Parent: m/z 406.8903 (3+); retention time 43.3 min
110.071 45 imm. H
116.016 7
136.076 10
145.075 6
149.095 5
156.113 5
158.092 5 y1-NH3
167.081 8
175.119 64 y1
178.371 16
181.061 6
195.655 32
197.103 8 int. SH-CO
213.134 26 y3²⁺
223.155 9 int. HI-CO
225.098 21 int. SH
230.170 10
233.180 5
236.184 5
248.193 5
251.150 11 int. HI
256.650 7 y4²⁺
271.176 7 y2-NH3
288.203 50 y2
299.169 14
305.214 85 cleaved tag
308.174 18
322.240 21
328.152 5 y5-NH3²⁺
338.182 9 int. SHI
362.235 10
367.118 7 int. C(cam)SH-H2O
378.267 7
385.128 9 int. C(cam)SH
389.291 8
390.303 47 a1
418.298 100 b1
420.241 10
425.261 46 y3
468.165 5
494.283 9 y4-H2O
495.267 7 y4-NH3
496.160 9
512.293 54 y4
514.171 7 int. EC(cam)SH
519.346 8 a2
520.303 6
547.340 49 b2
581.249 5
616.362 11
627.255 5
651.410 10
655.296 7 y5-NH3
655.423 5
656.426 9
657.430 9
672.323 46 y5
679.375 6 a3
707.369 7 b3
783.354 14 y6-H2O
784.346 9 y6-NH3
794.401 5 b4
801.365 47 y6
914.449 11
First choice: (tmtpro)-IEC(cam)SHIR
Probability correct: 99%
Other contenders: none
Formula: C45[13C]7H88N14[15N]2O15S; Calculated mass: 1217.6511 Da; Mass error: -1.7 ppm; Bonds covered: 6 of 6; Taxon: Mus musculus; Residues the ladder does not order: none

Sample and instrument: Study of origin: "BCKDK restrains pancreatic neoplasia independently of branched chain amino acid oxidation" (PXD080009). The biological material was derived from Mus musculus. Enzyme used for proteolysis: trypsin. The mass spectrometer used was Orbitrap Fusion Lumos, with HCD as the fragmentation method.